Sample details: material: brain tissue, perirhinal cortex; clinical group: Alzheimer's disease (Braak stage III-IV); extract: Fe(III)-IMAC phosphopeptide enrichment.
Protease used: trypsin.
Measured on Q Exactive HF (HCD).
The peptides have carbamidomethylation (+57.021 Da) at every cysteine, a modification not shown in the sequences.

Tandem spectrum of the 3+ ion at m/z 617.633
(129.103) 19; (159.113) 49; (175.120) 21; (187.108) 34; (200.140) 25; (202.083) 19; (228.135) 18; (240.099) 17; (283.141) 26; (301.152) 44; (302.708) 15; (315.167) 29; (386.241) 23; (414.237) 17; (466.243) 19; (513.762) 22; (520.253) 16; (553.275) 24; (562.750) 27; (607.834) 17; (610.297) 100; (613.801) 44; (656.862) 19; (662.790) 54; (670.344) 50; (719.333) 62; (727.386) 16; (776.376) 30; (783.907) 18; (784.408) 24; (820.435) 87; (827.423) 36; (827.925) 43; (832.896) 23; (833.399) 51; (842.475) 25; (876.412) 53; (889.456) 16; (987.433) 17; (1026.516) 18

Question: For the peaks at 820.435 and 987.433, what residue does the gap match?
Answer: The interval measures 166.998 and matches serine (S) with phosphorylation, residue mass 166.998.

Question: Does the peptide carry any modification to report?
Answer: Yes, it carries phosphorylation on S9.

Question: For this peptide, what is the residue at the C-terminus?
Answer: Arginine, i.e. R.

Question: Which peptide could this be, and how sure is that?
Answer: VSNLLAEHS[Phospho]PLGSGAYR
Estimated confidence: 0.99
Lower-ranked matches: none

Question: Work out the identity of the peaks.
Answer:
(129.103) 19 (none); (159.113) 49 (a2); (175.120) 21 (y1); (187.108) 34 (b2); (200.140) 25 (internal-NL-28); (202.083) 19 (internal-SN); (228.135) 18 (internal-NL); (240.099) 17 (none); (283.141) 26 (b3-18); (301.152) 44 (b3); (302.708) 15 (none); (315.167) 29 (internal-SNL); (386.241) 23 (a4); (414.237) 17 (b4); (466.243) 19 (y4); (513.762) 22 (y10-98^2); (520.253) 16 (none); (553.275) 24 (y5); (562.750) 27 (y10^2); (607.834) 17 (none); (610.297) 100 (y6); (613.801) 44 (y12-98^2); (656.862) 19 (none); (662.790) 54 (y12^2); (670.344) 50 (y13-98^2); (719.333) 62 (y13^2); (727.386) 16 (none); (776.376) 30 (none); (783.907) 18 (y15-98^2); (784.408) 24 (y15-98^2 M+1); (820.435) 87 (y8); (827.423) 36 (y16-98^2); (827.925) 43 (y16-98^2 M+1); (832.896) 23 (y15^2); (833.399) 51 (none); (842.475) 25 (none); (876.412) 53 (y16^2); (889.456) 16 (y9-98); (987.433) 17 (y9); (1026.516) 18 (y10-98)

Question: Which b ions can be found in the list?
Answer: b2, b3 and b4.

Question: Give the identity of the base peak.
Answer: Peak at m/z 610.297, assigned y6: the last 6 residues (GSGAYR), charge 1+.

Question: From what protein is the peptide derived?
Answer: Ephrin type-A receptor 5 (EPHA5, P54756), residues 952 to 968.

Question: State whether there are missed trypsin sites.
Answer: None were missed.